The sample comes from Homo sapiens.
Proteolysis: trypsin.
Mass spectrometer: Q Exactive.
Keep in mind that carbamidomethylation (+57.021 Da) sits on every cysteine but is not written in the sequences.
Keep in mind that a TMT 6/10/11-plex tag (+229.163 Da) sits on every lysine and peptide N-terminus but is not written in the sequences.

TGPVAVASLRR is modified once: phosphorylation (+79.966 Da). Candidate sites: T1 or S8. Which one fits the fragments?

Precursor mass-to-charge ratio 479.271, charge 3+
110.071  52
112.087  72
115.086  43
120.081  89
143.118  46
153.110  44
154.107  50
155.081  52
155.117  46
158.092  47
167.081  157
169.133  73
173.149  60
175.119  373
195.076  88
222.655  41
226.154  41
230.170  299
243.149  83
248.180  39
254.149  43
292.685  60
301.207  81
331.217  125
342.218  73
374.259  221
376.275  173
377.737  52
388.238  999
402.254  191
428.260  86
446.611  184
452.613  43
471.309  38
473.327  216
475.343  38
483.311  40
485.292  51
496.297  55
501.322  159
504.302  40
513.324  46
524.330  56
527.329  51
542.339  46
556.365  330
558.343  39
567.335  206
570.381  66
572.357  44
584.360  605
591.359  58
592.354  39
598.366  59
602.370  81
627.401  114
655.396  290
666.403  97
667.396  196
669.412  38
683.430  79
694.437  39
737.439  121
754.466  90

b2 at 388.238, b3 at 485.292 and b5 at 655.396 will fit S8 but will not fit T1. The site is S8, and the peptide is written TGPVAVAS[+79.9663]LRR.

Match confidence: near certain
What each peak is:
ion	m/z
y1	175.119
y3^2+	222.655
b1	331.217
b2	388.238
b3	485.292
b4	584.360
b5	655.396
b6	754.466
y1-NH3	158.092
y4-H3PO4	513.324
y5-H3PO4^2+	292.685
y6-H3PO4	683.430
y6-H3PO4^2+	342.218
y7-H3PO4^2+	377.737
a4	556.365
a5	627.401
p-H3PO4^3+	446.611
internal-GP	155.081
internal-GPV	254.149
immonium R-NH3	112.087
intact tag	230.170